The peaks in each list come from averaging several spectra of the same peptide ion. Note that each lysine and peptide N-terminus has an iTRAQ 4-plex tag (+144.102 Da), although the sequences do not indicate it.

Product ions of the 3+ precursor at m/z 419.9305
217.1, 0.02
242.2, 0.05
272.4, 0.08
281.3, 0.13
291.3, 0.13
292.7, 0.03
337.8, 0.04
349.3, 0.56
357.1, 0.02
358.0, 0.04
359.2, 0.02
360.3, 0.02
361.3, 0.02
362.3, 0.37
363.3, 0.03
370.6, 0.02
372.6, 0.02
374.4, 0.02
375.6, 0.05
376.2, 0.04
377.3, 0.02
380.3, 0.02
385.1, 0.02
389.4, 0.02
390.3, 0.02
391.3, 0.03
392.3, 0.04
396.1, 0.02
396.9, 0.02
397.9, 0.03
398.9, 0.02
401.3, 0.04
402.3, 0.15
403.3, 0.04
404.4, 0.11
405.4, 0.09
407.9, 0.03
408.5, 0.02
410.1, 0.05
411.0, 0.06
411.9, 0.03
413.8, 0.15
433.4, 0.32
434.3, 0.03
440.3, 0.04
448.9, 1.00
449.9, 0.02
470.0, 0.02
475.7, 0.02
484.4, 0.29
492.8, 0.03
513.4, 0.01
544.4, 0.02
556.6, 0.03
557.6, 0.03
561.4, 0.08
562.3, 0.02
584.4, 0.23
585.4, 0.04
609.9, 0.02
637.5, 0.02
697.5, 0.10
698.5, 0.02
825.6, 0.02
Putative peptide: LPTGALQAAK
Match confidence: near certain
Competing matches: none close
Matched intensity: 69% | Bond coverage: 5 of 9 | Protein: Glutamate--glyoxylate aminotransferase 1 (GGAT1, Q9LR30) | Residues: 397-406 | Residues whose order the peaks leave open: L1-A5
Interpreted peaks: 291.3 (y1); 362.3 (y2); 433.4 (y3); 561.4 (y4); 281.3 (y4++); 337.8 (y5++); 584.4 (b5); 697.5 (b6); 349.3 (b6++); 448.9 (b8++); 484.4 (b9++); 544.4 (y4-NH3); 404.4 (b7-H2O++); 363.3 (y2 isotope); 434.3 (y3 isotope); 562.3 (y4 isotope); 585.4 (b5 isotope); 698.5 (b6 isotope)

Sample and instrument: The sample analysed here came from Arabidopsis thaliana. Fragmentation | CID. Fragment m/z values are accurate only to about 0.5.